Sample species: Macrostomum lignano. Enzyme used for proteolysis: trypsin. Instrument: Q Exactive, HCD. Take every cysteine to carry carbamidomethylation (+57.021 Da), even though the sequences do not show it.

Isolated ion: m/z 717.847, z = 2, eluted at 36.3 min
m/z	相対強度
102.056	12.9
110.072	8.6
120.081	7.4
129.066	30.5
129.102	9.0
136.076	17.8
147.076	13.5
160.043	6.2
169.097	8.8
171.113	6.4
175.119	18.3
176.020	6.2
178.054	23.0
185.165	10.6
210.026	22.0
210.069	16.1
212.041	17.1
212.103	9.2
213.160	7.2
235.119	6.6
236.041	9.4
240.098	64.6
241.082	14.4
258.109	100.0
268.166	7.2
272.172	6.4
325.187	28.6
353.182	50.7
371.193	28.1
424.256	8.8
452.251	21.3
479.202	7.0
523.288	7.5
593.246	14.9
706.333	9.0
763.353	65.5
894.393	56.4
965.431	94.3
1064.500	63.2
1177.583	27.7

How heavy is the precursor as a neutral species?
1433.679 Da, i.e. (m/z − 1.00728) × 2.

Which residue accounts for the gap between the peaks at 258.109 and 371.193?
For a gap of 113.084, the match is leucine or isoleucine (L/I), with residue mass 113.084.

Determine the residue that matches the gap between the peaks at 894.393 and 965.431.
Observed 71.038, residue mass 71.037, matched to alanine (A).

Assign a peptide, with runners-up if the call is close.
EQIVAMGLNCGSR [0.99]

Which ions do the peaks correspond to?
102.056: a1 | 171.113: int VA | 175.119: y1 | 185.165: int IV-CO | 213.160: int IV | 240.098: b2-H2O | 241.082: b2-NH3 | 258.109: b2 | 353.182: b3-H2O | 371.193: b3 | 452.251: b4-H2O | 479.202: y4 | 523.288: b5-H2O | 593.246: y5 | 706.333: y6 | 763.353: y7 | 894.393: y8 | 965.431: y9 | 1064.500: y10 | 1177.583: y11

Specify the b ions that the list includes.
b2 and b3.